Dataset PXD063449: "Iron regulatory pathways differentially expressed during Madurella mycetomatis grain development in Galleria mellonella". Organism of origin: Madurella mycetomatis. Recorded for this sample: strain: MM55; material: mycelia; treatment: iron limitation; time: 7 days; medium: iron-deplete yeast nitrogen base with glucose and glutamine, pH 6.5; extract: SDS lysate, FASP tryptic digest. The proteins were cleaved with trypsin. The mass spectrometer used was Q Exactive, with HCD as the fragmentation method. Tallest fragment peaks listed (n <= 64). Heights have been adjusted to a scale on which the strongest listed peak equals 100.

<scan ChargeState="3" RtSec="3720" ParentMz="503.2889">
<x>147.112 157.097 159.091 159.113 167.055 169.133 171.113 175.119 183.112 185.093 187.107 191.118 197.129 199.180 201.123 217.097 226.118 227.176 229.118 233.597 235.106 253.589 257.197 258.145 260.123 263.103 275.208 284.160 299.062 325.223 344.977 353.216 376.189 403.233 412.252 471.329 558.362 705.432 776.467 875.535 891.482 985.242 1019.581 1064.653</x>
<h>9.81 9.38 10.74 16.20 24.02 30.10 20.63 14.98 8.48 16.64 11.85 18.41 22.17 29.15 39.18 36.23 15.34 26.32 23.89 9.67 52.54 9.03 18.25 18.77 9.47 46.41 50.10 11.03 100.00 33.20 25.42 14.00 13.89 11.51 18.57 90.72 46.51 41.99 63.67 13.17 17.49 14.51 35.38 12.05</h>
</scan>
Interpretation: FDLLGSVAFSPVKK (very high, 99%)
Backbone bonds with an ion: 10 of 13
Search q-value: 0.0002
Protein match: Pleckstrin y domain-containing family A member 8 (MMYC01_201548, A0A175WEK6)
Protein positions: 49-62
Peptide ends: one end was not made by the enzyme
Assignments:
  471.329 y4+
  776.467 y7+
  235.106 a2+
  275.208 y2+
  558.362 y5+
  263.103 b2+
  705.432 y6+
  201.123 internal-DL-CO
  1019.581 y10+
  325.223 internal-PVK
  169.133 internal-PV-CO
  199.180 internal-LL-CO
  227.176 internal-LL
  229.118 internal-DL
  197.129 internal-PV
  171.113 internal-LG
  258.145 internal-LGS
  412.252 internal-SPVK
  257.197 y2-H2O+
  185.093 internal-SP
  159.113 internal-SV-CO
  353.216 y6++
  376.189 b3+
  875.535 y8+
  187.107 internal-SV
  284.160 internal-SPV
  147.112 y1+
  157.097 internal-SP-CO